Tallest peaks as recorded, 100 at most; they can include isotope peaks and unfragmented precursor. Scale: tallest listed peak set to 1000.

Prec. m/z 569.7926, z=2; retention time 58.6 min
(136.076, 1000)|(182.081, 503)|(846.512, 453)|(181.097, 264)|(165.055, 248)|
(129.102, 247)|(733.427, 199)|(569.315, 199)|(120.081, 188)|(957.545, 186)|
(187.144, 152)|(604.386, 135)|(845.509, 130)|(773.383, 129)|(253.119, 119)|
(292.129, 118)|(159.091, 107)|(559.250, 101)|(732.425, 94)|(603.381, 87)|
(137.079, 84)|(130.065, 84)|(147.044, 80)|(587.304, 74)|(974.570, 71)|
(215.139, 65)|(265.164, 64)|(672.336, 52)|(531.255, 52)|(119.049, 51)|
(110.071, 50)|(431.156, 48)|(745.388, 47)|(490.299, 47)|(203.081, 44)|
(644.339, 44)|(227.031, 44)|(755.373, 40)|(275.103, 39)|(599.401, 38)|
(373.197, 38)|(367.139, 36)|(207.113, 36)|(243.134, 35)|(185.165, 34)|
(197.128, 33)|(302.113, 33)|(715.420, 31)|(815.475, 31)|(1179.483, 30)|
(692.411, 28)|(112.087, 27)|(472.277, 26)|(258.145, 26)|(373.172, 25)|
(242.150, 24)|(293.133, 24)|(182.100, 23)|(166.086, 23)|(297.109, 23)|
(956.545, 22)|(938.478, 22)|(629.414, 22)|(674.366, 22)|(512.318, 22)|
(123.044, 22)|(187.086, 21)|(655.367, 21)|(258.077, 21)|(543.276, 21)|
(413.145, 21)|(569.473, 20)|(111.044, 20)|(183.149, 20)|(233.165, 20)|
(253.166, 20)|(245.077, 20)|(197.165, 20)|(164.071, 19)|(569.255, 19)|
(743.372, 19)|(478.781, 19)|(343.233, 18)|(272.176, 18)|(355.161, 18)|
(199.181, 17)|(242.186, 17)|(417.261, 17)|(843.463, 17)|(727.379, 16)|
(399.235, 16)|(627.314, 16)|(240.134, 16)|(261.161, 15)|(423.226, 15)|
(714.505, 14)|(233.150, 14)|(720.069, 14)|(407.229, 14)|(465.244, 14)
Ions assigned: 182.081 y1; 253.119 y2; 215.139 b2; 343.233 b3; 472.277 b4; 587.304 b5; 773.383 b6; 164.071 y1-H2O; 197.128 b2-H2O; 755.373 b6-H2O; 187.144 a2; 745.388 a6; 355.161 int(KED-H2O); 373.172 int(KED); 413.145 int(EDW-H2O); 431.156 int(EDW); 559.250 int(KEDW); 136.076 imm Y; 159.091 imm W; 137.079 imm Y isotope
Possible sequences:
1. TLKEDWIAY (0.99)
Modified residues: none
Molecular formula: C54H79N11O16
Explained intensity: 37%
Cleavages seen: 7 of 8
From protein: Mitogen-activated protein kinase kinase kinase kinase 4 (MAP4K4, O95819)
Species: Homo sapiens
Observed mass: 1137.571 Da
Residues the ladder does not order: T1-L2
Probable second peptide in the scan: YQLELRTTL, charge 2, m/z 568.82; its peaks: 233.150 y2; 292.129 b2; 490.299 y4; 603.381 y5; 732.425 y6; 845.509 y7

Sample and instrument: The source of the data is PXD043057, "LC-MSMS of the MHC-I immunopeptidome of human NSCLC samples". Sample species: Homo sapiens. Recorded for this sample: material: lung tumor tissue; clinical group: non-small cell lung carcinoma; extract: MHC class I immunoprecipitation (W6/32), eluted peptides. No protease was used to prepare these peptides. Instrument of acquisition: orbitrap.